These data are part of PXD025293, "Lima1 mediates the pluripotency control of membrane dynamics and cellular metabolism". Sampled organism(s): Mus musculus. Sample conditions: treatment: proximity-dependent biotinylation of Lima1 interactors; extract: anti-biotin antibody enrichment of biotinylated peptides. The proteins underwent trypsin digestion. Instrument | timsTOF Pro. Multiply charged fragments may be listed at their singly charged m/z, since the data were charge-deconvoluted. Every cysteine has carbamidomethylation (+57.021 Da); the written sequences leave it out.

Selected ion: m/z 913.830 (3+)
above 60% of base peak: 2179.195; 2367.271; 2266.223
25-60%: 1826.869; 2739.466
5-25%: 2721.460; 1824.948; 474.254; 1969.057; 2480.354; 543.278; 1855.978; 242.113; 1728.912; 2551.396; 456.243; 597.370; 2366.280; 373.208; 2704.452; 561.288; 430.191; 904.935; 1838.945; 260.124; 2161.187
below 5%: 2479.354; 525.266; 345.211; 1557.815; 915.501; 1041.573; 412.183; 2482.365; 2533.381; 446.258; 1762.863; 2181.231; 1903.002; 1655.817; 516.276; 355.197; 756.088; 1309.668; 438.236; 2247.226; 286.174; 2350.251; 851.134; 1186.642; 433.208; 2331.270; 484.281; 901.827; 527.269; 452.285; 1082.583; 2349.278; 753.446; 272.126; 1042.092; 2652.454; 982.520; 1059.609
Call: STALTSPLLQGLHISHTAQADLHSLK
Certainty: confident
Modifications: none; Elemental formula: C120H199N35O38; Theoretical neutral mass: 2738.4715 Da; Backbone bonds with an ion: 13 of 25; Measured neutral mass: 2738.468 Da; Stretches of unproven order: Q10-L12, H13-T17, A18-D21, H23-K26
Peak annotations: b3-H2O (242.113) | b3 (260.124) | int TAL (286.174) | a4 (345.211) | b4-H2O (355.197) | b4 (373.208) | a5 (446.258) | int PLLQ (452.285) | b5 (474.254) | y4 (484.281) | b6-H2O (543.278) | b6 (561.288) | y5 (597.370) | y24³⁺ (851.134) | y9 (982.520) | y19²⁺ (1041.573) | y14 (1557.815) | y17-NH3 (1838.945) | y17 (1855.978) | y18 (1969.057) | y20-H2O (2161.187) | y20 (2179.195) | y21 (2266.223) | y22-H2O (2349.278) | y22-NH3 (2350.251) | y22 (2367.271) | y23 (2480.354) | y24-H2O (2533.381) | y24 (2551.396) | y25 (2652.454) | precursor (2739.466)